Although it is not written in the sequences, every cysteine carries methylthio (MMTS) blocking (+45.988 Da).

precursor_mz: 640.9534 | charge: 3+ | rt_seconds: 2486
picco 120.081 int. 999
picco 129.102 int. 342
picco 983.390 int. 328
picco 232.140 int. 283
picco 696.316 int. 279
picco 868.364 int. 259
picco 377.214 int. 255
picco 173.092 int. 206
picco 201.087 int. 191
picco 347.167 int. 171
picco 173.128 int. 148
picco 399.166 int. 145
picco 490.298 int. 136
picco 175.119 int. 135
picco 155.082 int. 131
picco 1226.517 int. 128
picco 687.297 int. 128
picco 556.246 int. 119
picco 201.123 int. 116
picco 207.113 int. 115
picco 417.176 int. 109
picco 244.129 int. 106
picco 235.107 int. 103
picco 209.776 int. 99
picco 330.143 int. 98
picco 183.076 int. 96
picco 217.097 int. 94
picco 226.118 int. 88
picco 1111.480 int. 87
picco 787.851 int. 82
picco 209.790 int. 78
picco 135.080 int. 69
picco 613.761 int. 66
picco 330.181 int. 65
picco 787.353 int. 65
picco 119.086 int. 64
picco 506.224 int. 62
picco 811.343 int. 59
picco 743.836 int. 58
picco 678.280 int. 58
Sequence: EAFSLFDKDGDGCITTR (prob. 99%)
Modifications: only the fixed ones
Chemical formula: C81H125N21O29S2
Monoisotopic mass: 1919.8393 Da
Error: -0.5 ppm
Backbone bonds with an ion: 13 of 16
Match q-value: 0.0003
Organism: Homo sapiens
Neutral mass: 1919.838 Da
Peaks accounted for: imm. F (120.081) | a_2 (173.092) | internal SL-CO (173.128) | y_1 (175.119) | b_2-H2O (183.076) | b_2 (201.087) | internal SL (201.123) | internal FS-CO (207.113) | internal FS-H2O (217.097) | internal FS (235.107) | internal DK (244.129) | b_3-H2O (330.143) | y_3 (377.214) | b_4-H2O (417.176) | y_4 (490.298) | internal FDKD (506.224) | y_10(2+) (556.246) | y_11(2+) (613.761) | y_12(2+) (687.297) | y_6 (696.316) | y_13(2+) (743.836) | y_14(2+) (787.353) | y_14(2+) 13C (787.851) | y_7 (811.343) | y_8 (868.364) | y_9 (983.390) | y_10 (1111.480) | y_11 (1226.517)

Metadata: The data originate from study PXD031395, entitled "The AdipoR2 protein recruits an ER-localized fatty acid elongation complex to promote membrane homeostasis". The study's record names Caenorhabditis elegans and Homo sapiens. Sample details: strain: HEK293; material: cells; genotype: HA::AdipoR2 stable expression; extract: anti-HA immunoprecipitate; method: Q Exactive HF, HCD. Protein cleavage by trypsin. Ions fragmented via HCD.